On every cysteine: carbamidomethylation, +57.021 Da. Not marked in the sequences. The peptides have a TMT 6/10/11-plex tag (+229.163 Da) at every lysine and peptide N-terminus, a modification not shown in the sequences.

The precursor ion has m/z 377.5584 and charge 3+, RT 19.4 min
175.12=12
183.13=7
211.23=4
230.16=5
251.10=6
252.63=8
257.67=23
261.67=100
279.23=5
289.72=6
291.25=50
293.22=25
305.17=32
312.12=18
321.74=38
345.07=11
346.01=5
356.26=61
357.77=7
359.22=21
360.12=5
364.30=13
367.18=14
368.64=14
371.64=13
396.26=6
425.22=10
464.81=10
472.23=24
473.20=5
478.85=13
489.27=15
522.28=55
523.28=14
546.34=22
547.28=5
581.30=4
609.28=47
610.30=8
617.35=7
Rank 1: ELHPLHR - 99%
PTMs: only the fixed ones; Monoisotopic mass: 1129.6559 Da; Precursor mass error: -2.2 ppm; Bonds covered: 6 of 6; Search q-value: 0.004; From protein: Pseudouridylate synthase RPUSD2 (Rpusd2, Q149F1); Position in protein: 279-285; Residues whose order the peaks leave open: none
Matched peaks:
  175.12 y1 +R
  312.12 y2 +H
  425.22 y3 +L
  522.28 y4 +P
  261.67 y4++
  359.22 b1 +E
  472.23 b2 +L
  609.28 b3 +H
  305.17 b3++
  478.85 b6++ +PLH
  581.30 a3
  371.64 parent-H2O+++
  360.12 b1 isotope
  473.20 b2 isotope
  523.28 y4 isotope
  610.30 b3 isotope

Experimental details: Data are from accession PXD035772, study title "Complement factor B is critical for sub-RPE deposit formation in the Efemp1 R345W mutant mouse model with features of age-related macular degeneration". Sample from Mus musculus. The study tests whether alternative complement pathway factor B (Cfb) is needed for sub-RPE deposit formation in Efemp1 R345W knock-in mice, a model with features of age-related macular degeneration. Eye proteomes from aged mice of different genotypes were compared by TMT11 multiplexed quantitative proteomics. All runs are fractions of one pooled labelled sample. The protein sample was treated with trypsin for digestion. MS2 spectra: CID, acquired on Orbitrap Fusion Lumos. Low-resolution MS/MS; allow 0.5 m/z on fragment masses.